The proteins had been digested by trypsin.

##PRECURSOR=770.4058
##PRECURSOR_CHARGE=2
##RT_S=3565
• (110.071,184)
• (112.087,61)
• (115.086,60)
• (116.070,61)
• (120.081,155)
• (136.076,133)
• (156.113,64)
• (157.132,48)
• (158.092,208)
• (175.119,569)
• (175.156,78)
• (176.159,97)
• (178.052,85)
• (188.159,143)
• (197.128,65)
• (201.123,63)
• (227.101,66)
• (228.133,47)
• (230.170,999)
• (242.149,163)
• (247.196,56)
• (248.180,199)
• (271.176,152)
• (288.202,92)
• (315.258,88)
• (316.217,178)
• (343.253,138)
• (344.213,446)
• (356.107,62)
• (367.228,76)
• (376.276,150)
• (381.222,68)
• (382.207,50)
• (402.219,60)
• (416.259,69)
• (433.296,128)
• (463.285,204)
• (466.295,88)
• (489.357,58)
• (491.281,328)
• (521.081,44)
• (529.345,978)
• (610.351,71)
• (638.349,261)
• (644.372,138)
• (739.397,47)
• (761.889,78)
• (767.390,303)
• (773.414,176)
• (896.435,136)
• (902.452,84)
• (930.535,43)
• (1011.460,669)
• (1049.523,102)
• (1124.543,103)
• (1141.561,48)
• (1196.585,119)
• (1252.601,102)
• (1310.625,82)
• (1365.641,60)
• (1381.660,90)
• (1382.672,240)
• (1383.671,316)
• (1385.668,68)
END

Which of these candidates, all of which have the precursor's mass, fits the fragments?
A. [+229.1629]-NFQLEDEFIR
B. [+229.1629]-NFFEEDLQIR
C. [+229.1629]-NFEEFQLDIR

Which one? B, [+229.1629]-NFFEEDLQIR.

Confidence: 99%
Assignments:
| m/z | ion |
|---|---|
| 112.087 | Imm-R-NH3 |
| 120.081 | Imm-F |
| 158.092 | y1-NH3 |
| 175.119 | y1 |
| 230.170 | intact tag |
| 242.149 | int. LQ |
| 271.176 | y2-NH3 |
| 288.202 | y2 |
| 316.217 | a1 |
| 344.213 | b1 |
| 416.259 | y3 |
| 463.285 | a2 |
| 491.281 | b2 |
| 529.345 | y4 |
| 610.351 | a3 |
| 638.349 | b3 |
| 644.372 | y5 |
| 739.397 | a4 |
| 761.889 | p-NH3(2+) |
| 767.390 | b4 |
| 773.414 | y6 |
| 896.435 | b5 |
| 902.452 | y7 |
| 1011.460 | b6 |
| 1049.523 | y8 |
| 1124.543 | b7 |
| 1196.585 | y9 |
| 1252.601 | b8 |